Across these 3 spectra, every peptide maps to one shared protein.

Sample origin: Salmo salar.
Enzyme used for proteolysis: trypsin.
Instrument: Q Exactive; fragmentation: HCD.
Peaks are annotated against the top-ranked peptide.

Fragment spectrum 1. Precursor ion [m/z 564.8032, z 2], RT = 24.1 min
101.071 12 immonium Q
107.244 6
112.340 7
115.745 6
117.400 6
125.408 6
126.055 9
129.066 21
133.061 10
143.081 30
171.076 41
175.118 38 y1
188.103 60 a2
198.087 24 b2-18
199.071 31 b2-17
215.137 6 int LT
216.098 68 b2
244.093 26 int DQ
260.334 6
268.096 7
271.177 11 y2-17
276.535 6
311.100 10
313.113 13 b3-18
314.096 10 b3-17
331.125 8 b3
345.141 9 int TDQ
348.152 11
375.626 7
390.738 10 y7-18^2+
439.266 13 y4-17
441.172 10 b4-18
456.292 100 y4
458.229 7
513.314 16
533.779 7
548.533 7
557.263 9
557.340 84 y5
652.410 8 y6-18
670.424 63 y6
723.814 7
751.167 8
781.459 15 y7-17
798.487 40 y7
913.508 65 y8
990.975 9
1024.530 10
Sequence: NTDQLTPAIR
Conf.: 99%

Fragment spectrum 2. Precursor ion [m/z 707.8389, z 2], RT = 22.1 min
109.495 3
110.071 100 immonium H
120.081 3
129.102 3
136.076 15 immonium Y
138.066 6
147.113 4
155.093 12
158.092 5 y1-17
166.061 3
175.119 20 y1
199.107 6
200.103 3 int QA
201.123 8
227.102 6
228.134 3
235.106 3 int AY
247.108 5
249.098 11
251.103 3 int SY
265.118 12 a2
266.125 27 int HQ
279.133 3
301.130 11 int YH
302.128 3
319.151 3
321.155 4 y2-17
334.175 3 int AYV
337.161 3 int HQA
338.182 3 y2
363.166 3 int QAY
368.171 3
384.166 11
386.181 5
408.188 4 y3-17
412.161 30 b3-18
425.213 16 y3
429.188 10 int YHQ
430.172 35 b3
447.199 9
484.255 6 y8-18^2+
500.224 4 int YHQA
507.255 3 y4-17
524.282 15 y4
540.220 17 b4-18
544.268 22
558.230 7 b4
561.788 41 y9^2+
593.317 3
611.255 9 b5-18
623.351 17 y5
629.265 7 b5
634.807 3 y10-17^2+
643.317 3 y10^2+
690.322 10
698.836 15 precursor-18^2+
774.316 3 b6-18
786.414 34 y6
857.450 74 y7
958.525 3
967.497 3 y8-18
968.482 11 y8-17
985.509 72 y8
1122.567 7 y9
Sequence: EYHQAYVVSYR
Conf.: 99%

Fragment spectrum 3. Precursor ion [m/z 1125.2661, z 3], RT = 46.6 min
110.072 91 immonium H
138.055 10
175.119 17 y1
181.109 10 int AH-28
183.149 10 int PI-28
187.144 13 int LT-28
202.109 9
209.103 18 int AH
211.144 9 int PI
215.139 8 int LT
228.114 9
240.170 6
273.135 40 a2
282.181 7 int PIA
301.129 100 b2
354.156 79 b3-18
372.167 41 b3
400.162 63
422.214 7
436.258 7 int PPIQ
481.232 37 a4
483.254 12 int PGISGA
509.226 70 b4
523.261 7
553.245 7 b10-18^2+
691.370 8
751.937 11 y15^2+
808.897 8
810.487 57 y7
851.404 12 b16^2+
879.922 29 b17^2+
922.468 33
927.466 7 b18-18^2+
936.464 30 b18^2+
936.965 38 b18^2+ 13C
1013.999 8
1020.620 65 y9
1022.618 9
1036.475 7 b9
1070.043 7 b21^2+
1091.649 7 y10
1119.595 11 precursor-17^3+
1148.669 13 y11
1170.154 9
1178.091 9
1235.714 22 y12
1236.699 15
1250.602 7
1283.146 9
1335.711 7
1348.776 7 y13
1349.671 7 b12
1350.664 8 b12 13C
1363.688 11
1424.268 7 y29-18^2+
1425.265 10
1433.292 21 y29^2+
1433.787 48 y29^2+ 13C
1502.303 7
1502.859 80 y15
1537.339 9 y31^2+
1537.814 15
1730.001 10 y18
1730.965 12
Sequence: HYAHPIAMDSLLTGHGGLPGISGAPLPPIQTVR
Conf.: 99%

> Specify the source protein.
Alpha-2-macroglobulin isoform X1 (LOC106612536, A0ABM3FAW8).

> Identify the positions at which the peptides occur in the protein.
EYHQAYVVSYR (708-718), HYAHPIAMDSLLTGHGGLPGISGAPLPPIQTVR (719-751), NTDQLTPAIR (1010-1019).

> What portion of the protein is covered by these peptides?
Sequence coverage is 4% (54 of 1464 residues).